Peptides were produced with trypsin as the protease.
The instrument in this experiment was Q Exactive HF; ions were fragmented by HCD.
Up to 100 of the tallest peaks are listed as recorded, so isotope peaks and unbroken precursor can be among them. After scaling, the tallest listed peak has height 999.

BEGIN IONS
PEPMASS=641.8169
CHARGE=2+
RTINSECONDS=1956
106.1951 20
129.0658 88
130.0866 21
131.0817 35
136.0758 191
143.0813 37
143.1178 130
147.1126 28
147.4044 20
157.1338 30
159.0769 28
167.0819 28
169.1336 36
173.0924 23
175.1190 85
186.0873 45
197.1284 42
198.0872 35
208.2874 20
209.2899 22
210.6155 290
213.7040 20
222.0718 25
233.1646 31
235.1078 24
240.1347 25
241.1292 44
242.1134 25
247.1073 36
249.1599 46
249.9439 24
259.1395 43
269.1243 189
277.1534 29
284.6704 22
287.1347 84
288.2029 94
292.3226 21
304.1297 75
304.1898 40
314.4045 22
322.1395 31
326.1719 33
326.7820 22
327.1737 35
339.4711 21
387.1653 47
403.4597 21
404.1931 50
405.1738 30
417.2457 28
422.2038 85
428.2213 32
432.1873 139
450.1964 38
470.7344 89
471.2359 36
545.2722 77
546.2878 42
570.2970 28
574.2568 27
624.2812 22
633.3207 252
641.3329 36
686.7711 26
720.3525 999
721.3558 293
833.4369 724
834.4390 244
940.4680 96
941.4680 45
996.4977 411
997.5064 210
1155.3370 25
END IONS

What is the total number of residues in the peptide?
12 amino acid residues.

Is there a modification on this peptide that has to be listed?
No, there is none to report.

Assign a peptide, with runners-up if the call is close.
AGGTYLSSEELR - confident

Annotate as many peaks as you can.
- y6, 720.3525
- y7, 833.4369
- y8, 996.4977
- y6 M+1, 721.3558
- y5, 633.3207
- y7 M+1, 834.4390
- y8 M+1, 997.5064
- Imm-Y, 136.0758
- b4-H2O, 269.1243
- b5-H2O, 432.1873
- y2, 288.2029
- b2, 129.0658
- y1, 175.1190
- a5, 422.2038
- b4, 287.1347
- b6-H2O, 545.2722
- int GTY-H2O, 304.1297
- int YL-CO, 249.1599
- b3, 186.0873
- a4, 259.1395
- y4, 546.2878
- b5, 450.1964
- int GT-CO, 131.0817
- int GTY, 322.1395
- int YL, 277.1534
- int GT, 159.0769
- y3, 417.2457

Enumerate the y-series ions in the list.
y1, y2, y3, y4, y5, y6, y7 and y8.

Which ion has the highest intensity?
The m/z 720.3525 peak is y6, meaning the last 6 residues (SSEELR), charge 1+.

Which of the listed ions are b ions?
b2, b3, b4 and b5.

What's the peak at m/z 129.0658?
The m/z 129.0658 peak is b2, meaning the first 2 residues (AG), charge 1+.